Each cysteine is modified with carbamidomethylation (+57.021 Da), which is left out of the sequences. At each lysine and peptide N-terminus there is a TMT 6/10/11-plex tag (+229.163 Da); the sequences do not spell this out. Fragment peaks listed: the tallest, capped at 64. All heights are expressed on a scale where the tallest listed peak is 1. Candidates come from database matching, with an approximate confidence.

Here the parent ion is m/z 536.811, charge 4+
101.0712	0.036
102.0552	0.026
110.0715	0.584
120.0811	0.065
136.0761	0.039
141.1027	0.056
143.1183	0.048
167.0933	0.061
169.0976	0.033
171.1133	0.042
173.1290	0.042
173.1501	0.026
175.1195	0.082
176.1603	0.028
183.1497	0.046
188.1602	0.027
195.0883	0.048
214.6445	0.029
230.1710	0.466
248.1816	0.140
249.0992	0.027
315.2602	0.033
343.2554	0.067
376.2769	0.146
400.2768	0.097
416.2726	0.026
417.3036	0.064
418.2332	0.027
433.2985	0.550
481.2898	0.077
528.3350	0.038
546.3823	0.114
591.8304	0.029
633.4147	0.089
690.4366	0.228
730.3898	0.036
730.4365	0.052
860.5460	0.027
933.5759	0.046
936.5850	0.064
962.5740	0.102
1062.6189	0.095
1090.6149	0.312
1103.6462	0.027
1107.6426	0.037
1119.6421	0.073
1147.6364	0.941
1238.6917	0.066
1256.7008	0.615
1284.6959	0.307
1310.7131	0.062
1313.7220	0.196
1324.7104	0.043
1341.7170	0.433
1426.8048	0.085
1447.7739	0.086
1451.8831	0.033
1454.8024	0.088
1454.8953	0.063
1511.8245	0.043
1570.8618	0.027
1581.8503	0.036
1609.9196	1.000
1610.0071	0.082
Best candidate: MGWKEGHGLGSLGK (prob. 0.99)
Modifications: only the fixed ones; Elemental formula: C88[13C]12H161N22[15N]3O24S; Calculated mass: 2143.2181 Da; Matched intensity: 67%; Bond coverage: 11 of 13; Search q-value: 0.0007; Protein match: SURP and G-patch domain-containing protein 2 (SUGP2, Q8IX01); Position in protein: 1022-1035; Species: Homo sapiens; Observed mass: 2143.215 Da; Order taken from the database: M1-G2, W3-K4
Fragment annotation: {"376.28": "y1", "433.30": "y2", "546.38": "y3", "633.41": "y4", "690.44": "y5", "860.55": "y7", "418.23": "b2", "481.29": "b4(2+)", "1090.61": "b5", "1147.64": "b6", "1284.70": "b7", "1341.72": "b8", "1454.80": "b9", "1511.82": "b10", "416.27": "y2-NH3", "1062.62": "a5", "1119.64": "a6", "1256.70": "a7", "1313.72": "a8", "1426.80": "a9", "143.12": "internal GL-CO", "167.09": "internal GH-CO", "171.11": "internal GL", "195.09": "internal GH", "102.06": "immonium E", "110.07": "immonium H", "230.17": "tag ion"}

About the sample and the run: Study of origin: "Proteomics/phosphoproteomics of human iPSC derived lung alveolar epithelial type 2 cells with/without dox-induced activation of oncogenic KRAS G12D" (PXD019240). The sample is from Homo sapiens. Conditions of this sample: strain: iPSC line with NKX2-1 GFP and SFTPC tdTomato reporters; material: iPSC-derived alveolar epithelial type 2 cells; genotype: doxycycline-inducible KRAS G12D in AAVS1; extract: whole proteome; tmt mix: doxycycline vs vehicle. Digestion of the proteins employed trypsin. Measured on Q Exactive HF-X. Multiply charged fragments may be listed at their singly charged m/z, since the data were charge-deconvoluted.